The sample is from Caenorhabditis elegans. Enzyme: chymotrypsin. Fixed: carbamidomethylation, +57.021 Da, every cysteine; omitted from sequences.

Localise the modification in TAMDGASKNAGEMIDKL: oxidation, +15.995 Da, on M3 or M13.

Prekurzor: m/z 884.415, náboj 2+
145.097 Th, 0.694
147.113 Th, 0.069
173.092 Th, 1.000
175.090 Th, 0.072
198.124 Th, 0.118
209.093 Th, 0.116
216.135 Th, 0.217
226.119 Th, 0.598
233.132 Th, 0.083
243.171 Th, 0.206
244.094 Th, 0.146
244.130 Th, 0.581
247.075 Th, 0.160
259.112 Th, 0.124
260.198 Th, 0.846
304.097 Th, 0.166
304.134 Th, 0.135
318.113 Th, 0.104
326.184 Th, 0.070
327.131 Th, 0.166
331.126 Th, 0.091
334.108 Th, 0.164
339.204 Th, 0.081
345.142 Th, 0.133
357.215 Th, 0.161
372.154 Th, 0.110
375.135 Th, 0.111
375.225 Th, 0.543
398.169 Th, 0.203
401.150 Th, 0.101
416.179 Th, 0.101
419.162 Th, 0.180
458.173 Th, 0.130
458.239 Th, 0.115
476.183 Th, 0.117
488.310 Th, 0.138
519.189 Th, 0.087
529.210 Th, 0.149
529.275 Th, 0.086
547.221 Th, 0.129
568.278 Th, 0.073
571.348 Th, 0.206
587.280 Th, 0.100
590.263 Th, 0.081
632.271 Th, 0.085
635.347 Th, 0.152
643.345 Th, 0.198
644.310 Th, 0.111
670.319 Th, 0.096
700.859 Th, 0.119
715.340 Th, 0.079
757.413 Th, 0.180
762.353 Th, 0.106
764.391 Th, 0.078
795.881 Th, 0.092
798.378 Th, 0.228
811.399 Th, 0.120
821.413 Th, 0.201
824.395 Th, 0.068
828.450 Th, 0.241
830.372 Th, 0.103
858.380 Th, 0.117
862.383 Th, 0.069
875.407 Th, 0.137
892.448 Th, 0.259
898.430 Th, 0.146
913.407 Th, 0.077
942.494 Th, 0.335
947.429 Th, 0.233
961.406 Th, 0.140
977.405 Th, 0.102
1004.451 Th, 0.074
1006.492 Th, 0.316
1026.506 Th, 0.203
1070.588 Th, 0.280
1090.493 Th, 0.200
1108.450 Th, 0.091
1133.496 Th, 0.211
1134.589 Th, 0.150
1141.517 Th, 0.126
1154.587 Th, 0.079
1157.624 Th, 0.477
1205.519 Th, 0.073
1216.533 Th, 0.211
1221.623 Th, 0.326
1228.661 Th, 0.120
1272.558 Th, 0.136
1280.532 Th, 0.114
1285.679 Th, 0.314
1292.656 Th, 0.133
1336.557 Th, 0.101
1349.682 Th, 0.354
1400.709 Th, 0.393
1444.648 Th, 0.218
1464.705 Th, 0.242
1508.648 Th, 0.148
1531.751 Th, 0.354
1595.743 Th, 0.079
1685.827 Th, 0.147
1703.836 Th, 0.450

Result: site M13, TAMDGASKNAGEM(ox)IDKL. What is seen for y9 at 1006.492, y11 at 1221.623 and y13 at 1349.682 fits M13 and does not fit M3.

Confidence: 0.99
Assignments:
m/z 173.092: b2
m/z 260.198: y2
m/z 145.097: a2
m/z 244.130: internal DK
m/z 375.225: y3
m/z 1157.624: y11-CH4SO
m/z 1400.709: y14-CH4SO
m/z 1531.751: y15-CH4SO
m/z 1349.682: y13
m/z 942.494: y9-CH4SO
m/z 1221.623: y11
m/z 1006.492: y9
m/z 1285.679: y13-CH4SO
m/z 1070.588: y10-CH4SO
m/z 892.448: y8
m/z 1464.705: y14
m/z 828.450: y8-CH4SO
m/z 947.429: b10
m/z 798.378: y15²⁺
m/z 1444.648: b15-CH4SO
m/z 216.135: internal SK
m/z 1133.496: b12
m/z 1216.533: b13-CH4SO
m/z 243.171: y2-NH3
m/z 571.348: y5-CH4SO
m/z 821.413: y7
m/z 419.162: b4
m/z 757.413: y7-CH4SO
m/z 304.097: internal MDG
m/z 334.108: internal GEM(ox)
m/z 357.215: y3-H2O
m/z 247.075: internal MD
m/z 635.347: y5
m/z 1134.589: y10
m/z 529.210: b6-H2O
m/z 1508.648: b15
m/z 244.094: internal DGA
m/z 488.310: y4
m/z 304.134: b3
m/z 1292.656: y12
m/z 458.173: b5-H2O
m/z 547.221: b6
m/z 1228.661: y12-CH4SO
m/z 198.124: internal SK-H2O
m/z 476.183: b5
m/z 858.380: b9-H2O
m/z 1280.532: b13
m/z 375.135: internal AMDG
m/z 372.154: internal NAGE
m/z 762.353: b8
m/z 318.113: internal AMD
m/z 401.150: b4-H2O
m/z 331.126: internal DGAS
m/z 1595.743: y15
m/z 764.391: y6
m/z 1004.451: b11